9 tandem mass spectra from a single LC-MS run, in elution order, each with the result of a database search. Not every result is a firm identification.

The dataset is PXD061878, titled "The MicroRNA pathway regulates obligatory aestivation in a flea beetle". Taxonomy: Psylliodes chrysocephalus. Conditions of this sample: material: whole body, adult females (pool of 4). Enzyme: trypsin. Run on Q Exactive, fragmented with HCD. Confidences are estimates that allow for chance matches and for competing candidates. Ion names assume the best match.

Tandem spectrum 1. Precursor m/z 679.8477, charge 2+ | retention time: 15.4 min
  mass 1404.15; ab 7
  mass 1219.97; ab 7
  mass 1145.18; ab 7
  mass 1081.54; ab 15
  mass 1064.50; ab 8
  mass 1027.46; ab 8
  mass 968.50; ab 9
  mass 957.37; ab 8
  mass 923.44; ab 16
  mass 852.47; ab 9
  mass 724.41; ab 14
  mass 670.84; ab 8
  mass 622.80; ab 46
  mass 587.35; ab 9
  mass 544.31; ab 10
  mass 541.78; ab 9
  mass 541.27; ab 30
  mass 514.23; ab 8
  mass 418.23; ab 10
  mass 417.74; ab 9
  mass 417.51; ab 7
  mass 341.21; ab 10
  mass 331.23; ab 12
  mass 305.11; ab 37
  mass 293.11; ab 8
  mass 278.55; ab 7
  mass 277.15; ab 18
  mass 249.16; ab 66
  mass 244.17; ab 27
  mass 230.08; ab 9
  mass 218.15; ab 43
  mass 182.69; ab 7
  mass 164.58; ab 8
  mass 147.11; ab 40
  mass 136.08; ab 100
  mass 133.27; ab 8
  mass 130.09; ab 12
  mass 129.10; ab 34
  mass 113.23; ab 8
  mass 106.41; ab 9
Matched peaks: 129.10 y1-H2O | 130.09 y1-NH3 | 136.08 Imm-Y | 147.11 y1 | 218.15 y2 | 230.08 int(ND) | 249.16 a2 | 277.15 b2 | 331.23 y3 | 418.23 y7-NH3^2+ | 514.23 b8^2+ | 541.27 y9^2+ | 587.35 y5 | 622.80 y10^2+ | 670.84 p-NH3^2+ | 724.41 y6 | 852.47 y7 | 1027.46 b8 | 1064.50 y9-NH3 | 1081.54 y9
Possible sequences:
  LYNDQHQQLAK picked at isotope +1 - 99%
Calculated mass: 1356.6786 Da
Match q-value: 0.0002
Taxon: Psylliodes chrysocephalus

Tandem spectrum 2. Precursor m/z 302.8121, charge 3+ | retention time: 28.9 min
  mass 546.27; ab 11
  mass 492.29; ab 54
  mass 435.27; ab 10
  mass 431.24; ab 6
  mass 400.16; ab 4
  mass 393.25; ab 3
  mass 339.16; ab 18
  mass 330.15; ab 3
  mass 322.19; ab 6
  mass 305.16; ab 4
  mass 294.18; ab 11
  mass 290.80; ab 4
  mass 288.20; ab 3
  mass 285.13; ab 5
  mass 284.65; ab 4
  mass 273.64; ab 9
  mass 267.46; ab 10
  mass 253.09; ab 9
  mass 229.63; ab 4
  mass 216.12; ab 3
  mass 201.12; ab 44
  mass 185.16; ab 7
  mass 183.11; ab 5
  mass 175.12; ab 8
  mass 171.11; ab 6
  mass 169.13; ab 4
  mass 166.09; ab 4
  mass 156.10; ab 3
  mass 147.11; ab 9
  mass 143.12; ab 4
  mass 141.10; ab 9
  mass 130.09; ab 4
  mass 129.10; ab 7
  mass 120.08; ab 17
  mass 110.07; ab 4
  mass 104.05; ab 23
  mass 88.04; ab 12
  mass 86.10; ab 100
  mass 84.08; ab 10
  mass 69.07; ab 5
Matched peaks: 84.08 Imm-K-NH3 | 86.10 Imm-L/I | 88.04 a1 | 104.05 Imm-M | 110.07 Imm-H | 120.08 Imm-F | 129.10 y1-H2O | 130.09 y1-NH3 | 147.11 y1 | 201.12 a2 | 216.12 y3^2+ | 253.09 int(DH) | 273.64 y4^2+ | 285.13 int(HF) | 294.18 y2 | 330.15 y5-H2O^2+ | 339.16 y5^2+ | 400.16 int(DHF) | 431.24 y3 | 546.27 y4
Possible sequences:
  DLMDHFK picked at isotope +1 - 99%
Calculated mass: 904.4113 Da
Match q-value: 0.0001
Taxon: Psylliodes chrysocephalus

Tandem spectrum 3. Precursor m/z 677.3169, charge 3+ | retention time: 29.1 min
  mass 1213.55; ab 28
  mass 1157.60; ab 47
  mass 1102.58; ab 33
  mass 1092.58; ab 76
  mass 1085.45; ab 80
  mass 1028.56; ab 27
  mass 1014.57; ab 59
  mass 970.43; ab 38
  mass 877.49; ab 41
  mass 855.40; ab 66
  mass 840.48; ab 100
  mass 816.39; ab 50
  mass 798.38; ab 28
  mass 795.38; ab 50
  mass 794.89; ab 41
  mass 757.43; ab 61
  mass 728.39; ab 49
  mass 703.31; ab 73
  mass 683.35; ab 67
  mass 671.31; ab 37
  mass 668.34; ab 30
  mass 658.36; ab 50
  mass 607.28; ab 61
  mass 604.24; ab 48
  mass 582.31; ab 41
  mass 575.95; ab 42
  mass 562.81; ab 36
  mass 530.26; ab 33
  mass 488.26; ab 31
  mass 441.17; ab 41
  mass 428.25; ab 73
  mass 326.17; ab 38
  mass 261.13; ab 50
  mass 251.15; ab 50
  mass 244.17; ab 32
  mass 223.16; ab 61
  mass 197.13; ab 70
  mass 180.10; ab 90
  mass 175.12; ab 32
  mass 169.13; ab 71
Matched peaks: 175.12 y1 | 441.17 b4 | 530.26 b9^2+ | 575.95 y14^3+ | 582.31 y4 | 604.24 b5 | 607.28 y10^2+ | 671.31 p-NH3^3+ | 683.35 y5 | 703.31 b6 | 794.89 y13^2+ | 795.38 y13^2+ 13C | 798.38 y6 | 816.39 b7 | 855.40 y7 | 970.43 y8 | 1085.45 y9 | 1213.55 y10
Possible sequences:
  SSEHYVIKDDGDTYMLR picked at isotope +1 - 99%
Calculated mass: 2027.9259 Da
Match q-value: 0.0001
Taxon: Psylliodes chrysocephalus

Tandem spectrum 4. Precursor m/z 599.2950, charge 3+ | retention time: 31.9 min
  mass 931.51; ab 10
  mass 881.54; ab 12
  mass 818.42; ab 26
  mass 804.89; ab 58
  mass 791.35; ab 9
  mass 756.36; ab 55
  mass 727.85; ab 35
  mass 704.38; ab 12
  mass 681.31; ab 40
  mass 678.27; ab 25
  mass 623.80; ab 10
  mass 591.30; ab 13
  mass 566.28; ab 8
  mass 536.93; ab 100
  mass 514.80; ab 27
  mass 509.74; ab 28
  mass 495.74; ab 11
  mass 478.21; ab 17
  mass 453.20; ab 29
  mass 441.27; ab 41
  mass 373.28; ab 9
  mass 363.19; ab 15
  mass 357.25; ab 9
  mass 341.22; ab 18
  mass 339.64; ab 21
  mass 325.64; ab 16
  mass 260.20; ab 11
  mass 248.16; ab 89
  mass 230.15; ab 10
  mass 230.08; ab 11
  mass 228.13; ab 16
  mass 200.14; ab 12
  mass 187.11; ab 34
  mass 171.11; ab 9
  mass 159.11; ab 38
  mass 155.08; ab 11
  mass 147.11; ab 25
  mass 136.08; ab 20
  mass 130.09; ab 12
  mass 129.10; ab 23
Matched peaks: 129.10 y1-H2O | 130.09 y1-NH3 | 147.11 y1 | 155.08 int(PG) | 159.11 a2 | 187.11 b2 | 200.14 int(IN-CO) | 228.13 int(IN) | 230.15 y2-H2O | 248.16 y2 | 341.22 int(INL) | 363.19 y3 | 478.21 y4 | 536.93 y14^3+ | 591.30 y5 | 678.27 int(PGPC[Carbamidomethyl]EH) | 704.38 y6 | 727.85 y12^2+ | 756.36 y13^2+ | 804.89 y14^2+ | 818.42 y7 | 931.51 y8
Possible sequences:
  VSPGPC[Carbamidomethyl]EHINLIDDTK picked at isotope +1 - 99%
Calculated mass: 1793.8618 Da
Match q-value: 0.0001
Taxon: Psylliodes chrysocephalus

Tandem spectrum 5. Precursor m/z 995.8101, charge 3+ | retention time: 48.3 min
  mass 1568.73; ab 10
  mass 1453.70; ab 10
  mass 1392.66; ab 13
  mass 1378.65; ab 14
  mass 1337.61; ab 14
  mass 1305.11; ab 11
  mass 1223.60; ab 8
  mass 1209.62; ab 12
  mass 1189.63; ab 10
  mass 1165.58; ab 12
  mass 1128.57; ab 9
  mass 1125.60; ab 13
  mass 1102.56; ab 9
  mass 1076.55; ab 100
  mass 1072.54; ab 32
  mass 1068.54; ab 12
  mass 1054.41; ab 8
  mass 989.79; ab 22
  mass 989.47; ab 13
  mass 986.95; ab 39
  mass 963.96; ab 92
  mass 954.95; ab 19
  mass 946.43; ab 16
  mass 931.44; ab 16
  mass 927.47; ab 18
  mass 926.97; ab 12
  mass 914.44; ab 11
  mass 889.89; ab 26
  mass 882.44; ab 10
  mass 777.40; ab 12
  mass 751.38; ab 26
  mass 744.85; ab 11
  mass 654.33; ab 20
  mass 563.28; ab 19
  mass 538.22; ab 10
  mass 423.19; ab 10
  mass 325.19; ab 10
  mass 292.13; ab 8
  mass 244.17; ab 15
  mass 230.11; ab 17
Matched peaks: 230.11 b2 | 654.33 y5 | 751.38 y6 | 889.89 b16-NH3^2+ | 926.97 y16^2+ | 927.47 y16^2+ 13C | 946.43 b17-NH3^2+ | 954.95 b17^2+ | 989.47 p-H2O^3+ | 989.79 p-NH3^3+ | 1072.54 y19^2+ | 1076.55 y9 | 1128.57 y20-NH3^2+ | 1165.58 y21^2+ | 1189.63 y10
Possible sequences:
  QTFYDGEPGHPIGVC[Carbamidomethyl]HIPVEPAYC[Carbamidomethyl]LK picked at isotope +1 - 90%
Calculated mass: 2983.3997 Da
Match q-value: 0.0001
Taxon: Psylliodes chrysocephalus

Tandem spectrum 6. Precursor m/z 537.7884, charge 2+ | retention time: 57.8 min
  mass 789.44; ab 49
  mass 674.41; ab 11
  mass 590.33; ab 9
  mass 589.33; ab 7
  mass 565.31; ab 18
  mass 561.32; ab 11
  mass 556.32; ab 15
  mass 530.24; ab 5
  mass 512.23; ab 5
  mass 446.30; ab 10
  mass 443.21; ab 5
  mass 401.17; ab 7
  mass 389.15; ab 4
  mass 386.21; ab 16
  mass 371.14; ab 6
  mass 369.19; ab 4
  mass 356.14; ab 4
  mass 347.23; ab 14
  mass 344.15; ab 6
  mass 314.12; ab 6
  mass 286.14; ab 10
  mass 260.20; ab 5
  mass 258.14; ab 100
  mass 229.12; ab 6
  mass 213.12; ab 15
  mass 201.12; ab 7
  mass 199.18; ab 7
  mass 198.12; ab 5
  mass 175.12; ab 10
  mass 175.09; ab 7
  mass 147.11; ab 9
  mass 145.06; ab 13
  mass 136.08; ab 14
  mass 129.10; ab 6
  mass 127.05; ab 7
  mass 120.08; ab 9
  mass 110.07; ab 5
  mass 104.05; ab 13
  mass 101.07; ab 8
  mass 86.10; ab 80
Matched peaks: 86.10 Imm-L/I | 129.10 y1-H2O | 145.06 a1 | 147.11 y1 | 201.12 int(SI) | 229.12 int(LD) | 258.14 a2 | 260.20 y2 | 286.14 b2 | 344.15 int(DLD) | 347.23 y3 | 386.21 y7-H2O^2+ | 401.17 b3 | 443.21 int(DLDV) | 446.30 y4 | 561.32 y5 | 674.41 y6 | 789.44 y7
Possible sequences:
  [Carbamidomethyl]-DLDLDVSIK - 65%

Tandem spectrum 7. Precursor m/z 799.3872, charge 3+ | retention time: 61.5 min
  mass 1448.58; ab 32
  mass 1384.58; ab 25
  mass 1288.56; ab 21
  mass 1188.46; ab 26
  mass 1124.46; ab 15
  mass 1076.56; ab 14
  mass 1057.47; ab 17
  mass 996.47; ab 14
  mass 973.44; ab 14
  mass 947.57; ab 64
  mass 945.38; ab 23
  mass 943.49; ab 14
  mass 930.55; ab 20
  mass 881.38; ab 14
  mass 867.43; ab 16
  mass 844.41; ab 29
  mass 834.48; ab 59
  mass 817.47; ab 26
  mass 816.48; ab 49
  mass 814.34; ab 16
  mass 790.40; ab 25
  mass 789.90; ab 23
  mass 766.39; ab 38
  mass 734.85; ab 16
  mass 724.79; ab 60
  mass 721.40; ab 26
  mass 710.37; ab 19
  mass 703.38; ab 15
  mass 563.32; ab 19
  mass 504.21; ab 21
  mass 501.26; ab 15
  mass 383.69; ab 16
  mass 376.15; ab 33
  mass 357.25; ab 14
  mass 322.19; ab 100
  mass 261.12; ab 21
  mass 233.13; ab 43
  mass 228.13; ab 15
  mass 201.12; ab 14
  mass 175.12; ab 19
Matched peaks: 175.12 y1 | 201.12 int(SL) | 233.13 int(PY-CO) | 261.12 int(PY) | 322.19 y2 | 376.15 int(PYD) | 504.21 int(PYDQ) | 563.32 b5 | 703.38 b7-H2O | 721.40 b7 | 724.79 y11^2+ | 814.34 y6 | 816.48 b8-H2O | 817.47 b8-NH3 | 834.48 b8 | 881.38 y7-CH4SO | 930.55 b9-NH3 | 945.38 y7 | 947.57 b9 | 973.44 y16^2+ | 1124.46 y9-CH4SO | 1188.46 y9 | 1384.58 y11-CH4SO | 1448.58 y11
Possible sequences:
  QLAHIASLIPYDQMTM[Oxidation]EDFR picked at isotope +1 - 98%
Calculated mass: 2394.1348 Da
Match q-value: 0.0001
Taxon: Psylliodes chrysocephalus

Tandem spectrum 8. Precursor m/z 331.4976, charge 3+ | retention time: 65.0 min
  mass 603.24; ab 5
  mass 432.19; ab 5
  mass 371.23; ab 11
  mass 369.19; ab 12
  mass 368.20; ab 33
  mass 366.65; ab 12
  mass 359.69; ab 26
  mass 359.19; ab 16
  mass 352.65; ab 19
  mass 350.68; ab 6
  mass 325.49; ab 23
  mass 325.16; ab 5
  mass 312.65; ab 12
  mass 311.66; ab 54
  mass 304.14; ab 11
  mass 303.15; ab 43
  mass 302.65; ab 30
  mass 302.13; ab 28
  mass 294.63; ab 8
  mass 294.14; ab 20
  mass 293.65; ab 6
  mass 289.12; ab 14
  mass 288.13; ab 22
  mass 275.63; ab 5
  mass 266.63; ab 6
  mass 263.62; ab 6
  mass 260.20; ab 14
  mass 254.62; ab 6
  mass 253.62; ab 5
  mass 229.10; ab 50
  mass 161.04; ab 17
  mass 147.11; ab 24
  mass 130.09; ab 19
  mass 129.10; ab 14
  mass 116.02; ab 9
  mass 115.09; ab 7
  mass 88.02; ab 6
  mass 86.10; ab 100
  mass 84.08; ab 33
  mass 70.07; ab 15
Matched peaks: 84.08 Imm-K-NH3 | 86.10 Imm-L/I | 129.10 y1-H2O | 130.09 y1-NH3 | 147.11 y1 | 260.20 y2 | 325.16 p-H2O^3+ | 325.49 p-NH3^3+ | 371.23 y3-H2O | 603.24 b4
Possible sequences:
  FYYEELK picked at isotope +1 - 65%

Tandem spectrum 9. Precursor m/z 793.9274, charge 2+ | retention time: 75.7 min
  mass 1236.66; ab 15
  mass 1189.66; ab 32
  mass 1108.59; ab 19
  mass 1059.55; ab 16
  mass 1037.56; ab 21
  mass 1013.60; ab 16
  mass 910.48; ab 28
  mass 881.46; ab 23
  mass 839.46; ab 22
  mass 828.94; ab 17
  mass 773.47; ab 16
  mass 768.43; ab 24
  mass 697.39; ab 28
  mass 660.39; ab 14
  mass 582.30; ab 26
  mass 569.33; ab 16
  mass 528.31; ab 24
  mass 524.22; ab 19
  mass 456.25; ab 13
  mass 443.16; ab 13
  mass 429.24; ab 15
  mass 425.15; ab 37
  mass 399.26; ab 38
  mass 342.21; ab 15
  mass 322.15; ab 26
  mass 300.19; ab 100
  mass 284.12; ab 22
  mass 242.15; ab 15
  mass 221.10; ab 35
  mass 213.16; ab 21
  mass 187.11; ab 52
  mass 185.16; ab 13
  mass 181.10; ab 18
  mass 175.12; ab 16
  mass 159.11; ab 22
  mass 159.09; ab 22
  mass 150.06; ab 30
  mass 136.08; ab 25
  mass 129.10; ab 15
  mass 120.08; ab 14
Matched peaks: 150.06 y1 | 159.11 a2 | 187.11 b2 | 221.10 y2 | 284.12 int(EPG) | 300.19 b3 | 399.26 b4 | 456.25 int(PGTTV) | 528.31 b5 | 569.33 int(PGTTVL) | 1059.55 y11
Possible sequences:
  SVLVEPGTTVLQAAAM - 85%
Calculated mass: 1585.8385 Da
Precursor error: +1.1 ppm
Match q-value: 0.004
Taxon: Psylliodes chrysocephalus
Cleavage: one end was not made by the enzyme